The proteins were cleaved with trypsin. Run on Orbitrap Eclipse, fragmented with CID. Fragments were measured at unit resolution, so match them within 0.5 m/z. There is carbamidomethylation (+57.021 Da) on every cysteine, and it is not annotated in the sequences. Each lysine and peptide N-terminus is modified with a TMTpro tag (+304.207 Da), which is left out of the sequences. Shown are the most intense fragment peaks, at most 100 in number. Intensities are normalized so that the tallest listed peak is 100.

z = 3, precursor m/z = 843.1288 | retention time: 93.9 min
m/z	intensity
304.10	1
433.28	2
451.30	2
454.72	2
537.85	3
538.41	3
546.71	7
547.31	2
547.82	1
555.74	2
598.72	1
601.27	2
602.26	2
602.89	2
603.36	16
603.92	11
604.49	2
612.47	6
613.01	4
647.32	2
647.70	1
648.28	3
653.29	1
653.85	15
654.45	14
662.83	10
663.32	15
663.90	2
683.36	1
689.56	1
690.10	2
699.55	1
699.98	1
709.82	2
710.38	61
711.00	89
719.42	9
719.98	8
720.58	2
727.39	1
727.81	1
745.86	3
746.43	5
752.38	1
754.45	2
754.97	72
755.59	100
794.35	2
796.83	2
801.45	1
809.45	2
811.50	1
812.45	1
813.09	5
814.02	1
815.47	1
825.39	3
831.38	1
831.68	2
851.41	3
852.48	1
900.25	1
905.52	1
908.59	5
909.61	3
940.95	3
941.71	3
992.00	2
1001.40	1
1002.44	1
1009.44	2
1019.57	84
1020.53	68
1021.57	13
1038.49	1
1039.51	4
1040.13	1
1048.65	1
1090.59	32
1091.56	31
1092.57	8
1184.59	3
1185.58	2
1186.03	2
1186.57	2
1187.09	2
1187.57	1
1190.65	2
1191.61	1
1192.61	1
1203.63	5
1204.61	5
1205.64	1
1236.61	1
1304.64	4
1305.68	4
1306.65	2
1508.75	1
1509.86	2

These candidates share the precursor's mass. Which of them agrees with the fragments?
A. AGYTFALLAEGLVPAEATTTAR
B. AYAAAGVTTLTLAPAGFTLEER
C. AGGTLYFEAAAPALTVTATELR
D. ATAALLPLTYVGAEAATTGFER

B, that is, AYAAAGVTTLTLAPAGFTLEER. Match counts for b and y ions: 2 for A, 18 for B, 5 for C and 6 for D.

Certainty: confident
Identified fragments:
* 602.26 = y11^2
* 603.36 = b10-H2O^2
* 653.85 = b11-H2O^2
* 662.83 = b11^2
* 710.38 = b12-H2O^2
* 719.42 = b12^2
* 754.97 = b13^2
* 794.35 = y6
* 851.41 = y7
* 852.48 = y7 iso1
* 908.59 = b7
* 909.61 = b7 iso1
* 1019.57 = y9
* 1020.53 = y9 iso1
* 1090.59 = y10
* 1203.63 = y11
* 1304.64 = y12
* 1305.68 = y12 iso1